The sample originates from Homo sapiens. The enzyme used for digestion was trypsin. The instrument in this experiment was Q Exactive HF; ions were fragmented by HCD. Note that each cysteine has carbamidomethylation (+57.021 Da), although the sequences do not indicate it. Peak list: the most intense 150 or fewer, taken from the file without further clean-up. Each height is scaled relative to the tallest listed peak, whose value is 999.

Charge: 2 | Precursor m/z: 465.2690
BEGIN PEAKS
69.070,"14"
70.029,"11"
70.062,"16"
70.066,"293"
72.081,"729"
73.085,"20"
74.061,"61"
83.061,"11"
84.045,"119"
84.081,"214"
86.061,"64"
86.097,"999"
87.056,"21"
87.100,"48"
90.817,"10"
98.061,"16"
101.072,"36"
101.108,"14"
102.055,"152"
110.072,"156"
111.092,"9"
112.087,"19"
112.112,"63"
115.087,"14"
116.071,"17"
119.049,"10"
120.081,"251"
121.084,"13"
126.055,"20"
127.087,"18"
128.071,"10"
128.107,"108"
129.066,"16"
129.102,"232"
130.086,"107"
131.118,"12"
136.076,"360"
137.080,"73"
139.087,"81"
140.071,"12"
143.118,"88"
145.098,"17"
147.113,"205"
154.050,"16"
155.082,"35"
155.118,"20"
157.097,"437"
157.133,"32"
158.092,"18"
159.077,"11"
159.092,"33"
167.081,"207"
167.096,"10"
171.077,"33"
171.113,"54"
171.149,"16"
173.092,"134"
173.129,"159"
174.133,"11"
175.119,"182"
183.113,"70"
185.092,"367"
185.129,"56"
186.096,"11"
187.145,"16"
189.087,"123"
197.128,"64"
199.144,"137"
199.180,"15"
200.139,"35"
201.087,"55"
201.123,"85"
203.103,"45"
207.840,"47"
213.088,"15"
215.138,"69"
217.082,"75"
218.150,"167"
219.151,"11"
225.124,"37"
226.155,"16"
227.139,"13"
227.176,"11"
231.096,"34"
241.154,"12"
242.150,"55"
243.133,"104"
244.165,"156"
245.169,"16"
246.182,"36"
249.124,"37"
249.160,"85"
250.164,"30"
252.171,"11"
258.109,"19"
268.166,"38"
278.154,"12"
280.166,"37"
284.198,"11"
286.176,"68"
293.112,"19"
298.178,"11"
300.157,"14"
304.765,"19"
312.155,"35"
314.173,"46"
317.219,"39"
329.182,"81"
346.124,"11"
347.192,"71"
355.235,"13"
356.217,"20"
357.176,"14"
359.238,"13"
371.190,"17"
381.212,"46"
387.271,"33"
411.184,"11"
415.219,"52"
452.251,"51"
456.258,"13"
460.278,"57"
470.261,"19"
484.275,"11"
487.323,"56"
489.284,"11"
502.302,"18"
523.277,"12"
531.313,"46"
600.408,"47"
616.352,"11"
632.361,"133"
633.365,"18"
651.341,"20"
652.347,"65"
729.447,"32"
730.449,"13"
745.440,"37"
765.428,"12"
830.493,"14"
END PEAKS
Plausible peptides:
1. (+26.02)-ASITALEAK (confidence 85%)
Mods: an acetaldehyde adduct on the N-terminus
Calculated mass: 928.5229 Da
Mass error: +0.5 ppm
Intensity explained: 47%
Bonds covered: 8 of 8
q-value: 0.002
Protein match: Myosin-9 (MYH9, P35579)
Species: Homo sapiens
Neutral mass: 928.523 Da
Stretches of unproven order: none
Identified fragments:
mz,ion
70.066,a1
74.061,immonium T
84.045,immonium E-H2O
84.081,immonium K-NH3
86.097,immonium L/I
87.100,immonium L/I M+1
98.061,b1
101.108,immonium K
102.055,immonium E
129.102,y1-H2O
130.086,y1-NH3
147.113,y1
157.097,a2
167.081,b2-H2O
185.092,b2
186.096,b2 M+1
200.139,y2-H2O
201.123,y2-NH3
218.150,y2
219.151,y2 M+1
268.166,int(ITA-H2O)
280.166,b3-H2O
286.176,int(ITA)
298.178,b3
314.173,int(ALE)
329.182,y3-H2O
347.192,y3
381.212,b4-H2O
415.219,int(TALE)
452.251,b5-H2O
460.278,y4
470.261,b5
531.313,y5
632.361,y6
633.365,y6 M+1
745.440,y7